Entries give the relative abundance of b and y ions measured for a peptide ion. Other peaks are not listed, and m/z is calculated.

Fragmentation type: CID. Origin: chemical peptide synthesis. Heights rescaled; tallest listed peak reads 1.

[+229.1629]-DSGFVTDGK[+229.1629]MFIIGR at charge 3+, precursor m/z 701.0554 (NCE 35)
mz 232.140; height 0.01; assignment y2 | mz 345.224; height 0.10; assignment y3 | mz 432.229; height 0.03; assignment b2 | mz 458.309; height 0.03; assignment y4 | mz 489.251; height 0.04; assignment b3 | mz 547.341; height 0.02; assignment y7^2
mz 575.852; height 1.00; assignment y8^2 | mz 605.377; height 0.04; assignment y5 | mz 633.366; height 0.03; assignment y9^2 | mz 636.319; height 0.13; assignment b4 | mz 683.374; height 0.03; assignment b9^2 | mz 683.889; height 0.07; assignment y10^2
mz 733.424; height 0.03; assignment y11^2 | mz 735.387; height 0.14; assignment b5 | mz 736.417; height 0.09; assignment y6 | mz 748.895; height 0.10; assignment b10^2 | mz 806.958; height 0.06; assignment y12^2 | mz 822.429; height 0.19; assignment b11^2
mz 835.469; height 0.08; assignment y13^2 | mz 836.435; height 0.06; assignment b6 | mz 878.971; height 0.29; assignment b12^2 | mz 935.513; height 0.10; assignment b13^2 | mz 951.462; height 0.66; assignment b7 | mz 964.024; height 0.15; assignment b14^2
mz 1150.697; height 0.04; assignment y8 | mz 1366.771; height 0.02; assignment y10

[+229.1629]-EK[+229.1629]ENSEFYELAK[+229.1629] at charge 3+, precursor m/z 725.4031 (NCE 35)
mz 359.213; height 0.03; assignment b1 | mz 376.276; height 0.16; assignment y1 | mz 423.260; height 0.08; assignment b3^2 | mz 447.313; height 0.35; assignment y2 | mz 480.282; height 0.06; assignment b4^2 | mz 523.798; height 0.08; assignment b5^2
mz 560.397; height 0.31; assignment y3 | mz 588.319; height 0.59; assignment b6^2 | mz 661.853; height 0.57; assignment b7^2 | mz 689.440; height 0.25; assignment y4 | mz 729.869; height 0.05; assignment y10^2 | mz 743.385; height 0.42; assignment b8^2
mz 807.906; height 1.00; assignment b9^2 | mz 845.513; height 0.01; assignment b3 | mz 852.503; height 0.20; assignment y5 | mz 864.448; height 0.28; assignment b10^2 | mz 899.967; height 0.12; assignment b11^2 | mz 908.498; height 0.03; assignment y11^2
mz 959.556; height 0.01; assignment b4 | mz 999.571; height 0.15; assignment y6 | mz 1128.614; height 0.02; assignment y7 | mz 1175.631; height 0.03; assignment b6 | mz 1215.646; height 0.02; assignment y8 | mz 1322.699; height 0.03; assignment b7
mz 1329.689; height 0.02; assignment y9

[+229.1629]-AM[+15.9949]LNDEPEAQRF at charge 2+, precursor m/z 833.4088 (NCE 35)
mz 301.207; height 0.05; assignment b1 | mz 322.187; height 0.03; assignment y2 | mz 374.193; height 0.03; assignment y6^2 | mz 448.243; height 0.03; assignment b2 | mz 450.246; height 0.03; assignment y3 | mz 521.283; height 0.25; assignment y4
mz 561.327; height 0.03; assignment b3 | mz 609.791; height 0.03; assignment y10^2 | mz 675.370; height 0.06; assignment b4 | mz 683.309; height 0.02; assignment y11^2 | mz 747.378; height 0.68; assignment y6 | mz 750.869; height 0.44; assignment b11^2
mz 790.397; height 0.77; assignment b5 | mz 876.421; height 1.00; assignment y7 | mz 919.439; height 0.34; assignment b6 | mz 991.448; height 0.05; assignment y8 | mz 1105.491; height 0.08; assignment y9 | mz 1145.535; height 0.12; assignment b8
mz 1216.572; height 0.04; assignment b9 | mz 1218.575; height 0.06; assignment y10 | mz 1344.630; height 0.01; assignment b10 | mz 1365.610; height 0.03; assignment y11

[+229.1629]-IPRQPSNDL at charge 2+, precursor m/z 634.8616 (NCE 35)
mz 343.254; height 0.19; assignment b1 | mz 362.737; height 0.02; assignment b4^2 | mz 415.212; height 0.01; assignment y7^2 | mz 454.779; height 0.01; assignment b6^2 | mz 463.738; height 0.01; assignment y8^2 | mz 511.801; height 0.05; assignment b7^2
mz 545.257; height 0.05; assignment y5 | mz 569.314; height 1.00; assignment b8^2 | mz 596.408; height 0.03; assignment b3 | mz 724.467; height 0.03; assignment b4 | mz 908.552; height 0.02; assignment b6 | mz 926.469; height 0.41; assignment y8

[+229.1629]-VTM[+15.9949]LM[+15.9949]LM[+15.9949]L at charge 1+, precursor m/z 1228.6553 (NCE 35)
mz 430.286; height 0.11; assignment b2 | mz 539.257; height 0.02; assignment y4 | mz 577.322; height 0.21; assignment b3 | mz 652.341; height 0.04; assignment y5 | mz 690.406; height 0.35; assignment b4 | mz 799.376; height 0.04; assignment y6
mz 837.441; height 0.53; assignment b5 | mz 900.424; height 0.23; assignment y7 | mz 950.525; height 0.95; assignment b6 | mz 1097.561; height 1.00; assignment b7

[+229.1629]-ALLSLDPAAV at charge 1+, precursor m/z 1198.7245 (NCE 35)
mz 414.291; height 0.03; assignment b2 | mz 527.375; height 0.05; assignment b3 | mz 614.407; height 0.06; assignment b4 | mz 727.492; height 0.07; assignment b5 | mz 842.518; height 1.00; assignment b6 | mz 939.571; height 0.02; assignment b7
mz 1010.608; height 0.19; assignment b8 | mz 1081.646; height 0.58; assignment b9

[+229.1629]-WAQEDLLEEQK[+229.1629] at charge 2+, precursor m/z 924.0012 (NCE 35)
mz 376.276; height 0.14; assignment y1 | mz 416.250; height 0.20; assignment b1 | mz 487.287; height 0.17; assignment b2 | mz 504.334; height 0.23; assignment y2 | mz 615.345; height 0.20; assignment b3 | mz 616.832; height 0.04; assignment y8^2
mz 633.377; height 0.27; assignment y3 | mz 716.380; height 0.04; assignment y10^2 | mz 744.388; height 0.22; assignment b4 | mz 762.419; height 0.26; assignment y4 | mz 859.415; height 1.00; assignment b5 | mz 875.504; height 0.19; assignment y5
mz 972.499; height 0.19; assignment b6 | mz 988.588; height 0.63; assignment y6 | mz 1085.583; height 0.23; assignment b7 | mz 1103.615; height 0.24; assignment y7 | mz 1214.625; height 0.30; assignment b8 | mz 1232.657; height 0.16; assignment y8
mz 1343.668; height 0.35; assignment b9 | mz 1360.716; height 0.16; assignment y9 | mz 1431.753; height 0.31; assignment y10 | mz 1471.727; height 0.10; assignment b10

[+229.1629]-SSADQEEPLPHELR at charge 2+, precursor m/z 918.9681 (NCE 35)
mz 317.202; height 0.12; assignment b1 | mz 404.234; height 0.08; assignment b2 | mz 475.271; height 0.25; assignment b3 | mz 554.305; height 0.08; assignment y4 | mz 560.293; height 0.04; assignment y9^2 | mz 590.298; height 1.00; assignment b4
mz 624.323; height 0.21; assignment y10^2 | mz 651.357; height 0.54; assignment y5 | mz 681.836; height 0.08; assignment y11^2 | mz 717.355; height 0.12; assignment y12^2 | mz 718.357; height 0.17; assignment b5 | mz 760.871; height 0.17; assignment y13^2
mz 764.441; height 0.21; assignment y6 | mz 775.370; height 0.29; assignment b12^2 | mz 831.912; height 0.38; assignment b13^2 | mz 847.399; height 0.54; assignment b6 | mz 861.494; height 0.92; assignment y7 | mz 976.442; height 0.54; assignment b7
mz 990.537; height 0.21; assignment y8 | mz 1073.495; height 0.08; assignment b8 | mz 1119.579; height 0.12; assignment y9 | mz 1186.579; height 0.46; assignment b9 | mz 1247.638; height 0.71; assignment y10 | mz 1283.632; height 0.12; assignment b10
mz 1362.665; height 0.17; assignment y11 | mz 1520.734; height 0.17; assignment y13 | mz 1549.733; height 0.17; assignment b12 | mz 1662.817; height 0.21; assignment b13

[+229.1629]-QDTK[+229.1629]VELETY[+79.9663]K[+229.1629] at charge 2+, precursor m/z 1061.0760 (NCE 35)
mz 358.229; height 0.08; assignment b1 | mz 376.276; height 0.31; assignment y1 | mz 473.256; height 0.61; assignment b2 | mz 515.818; height 0.01; assignment b5^2 | mz 546.265; height 0.01; assignment y6^2 | mz 574.303; height 0.06; assignment b3
mz 580.340; height 0.03; assignment b6^2 | mz 619.305; height 0.12; assignment y2 | mz 636.882; height 0.02; assignment b7^2 | mz 701.403; height 0.07; assignment b8^2 | mz 720.353; height 0.54; assignment y3 | mz 751.927; height 0.10; assignment b9^2
mz 774.428; height 0.06; assignment y8^2 | mz 824.952; height 1.00; assignment y9^2 | mz 849.396; height 0.02; assignment y4 | mz 873.442; height 0.11; assignment b10^2 | mz 882.465; height 0.30; assignment y10^2 | mz 931.561; height 0.43; assignment b4
mz 962.480; height 0.66; assignment y5 | mz 1030.630; height 0.51; assignment b5 | mz 1091.522; height 0.10; assignment y6 | mz 1159.672; height 0.64; assignment b6 | mz 1190.591; height 0.33; assignment y7 | mz 1272.756; height 0.32; assignment b7
mz 1401.799; height 0.55; assignment b8 | mz 1502.847; height 0.10; assignment b9 | mz 1547.849; height 0.08; assignment y8 | mz 1648.896; height 0.50; assignment y9 | mz 1745.876; height 0.14; assignment b10 | mz 1763.923; height 0.08; assignment y10

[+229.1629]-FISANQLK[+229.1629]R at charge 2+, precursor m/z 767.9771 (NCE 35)
mz 377.239; height 0.72; assignment b1 | mz 444.285; height 0.04; assignment y5^2 | mz 479.803; height 0.06; assignment y6^2 | mz 490.323; height 0.56; assignment b2 | mz 523.319; height 0.09; assignment y7^2 | mz 532.377; height 0.12; assignment y2
mz 577.355; height 0.23; assignment b3 | mz 579.861; height 0.21; assignment y8^2 | mz 645.461; height 0.14; assignment y3 | mz 648.392; height 0.23; assignment b4 | mz 680.921; height 0.77; assignment b8^2 | mz 762.435; height 0.07; assignment b5
mz 773.519; height 0.06; assignment y4 | mz 887.562; height 0.30; assignment y5 | mz 890.493; height 0.29; assignment b6 | mz 958.600; height 0.28; assignment y6 | mz 1003.577; height 0.19; assignment b7 | mz 1045.632; height 1.00; assignment y7
mz 1158.716; height 0.84; assignment y8 | mz 1360.835; height 0.66; assignment b8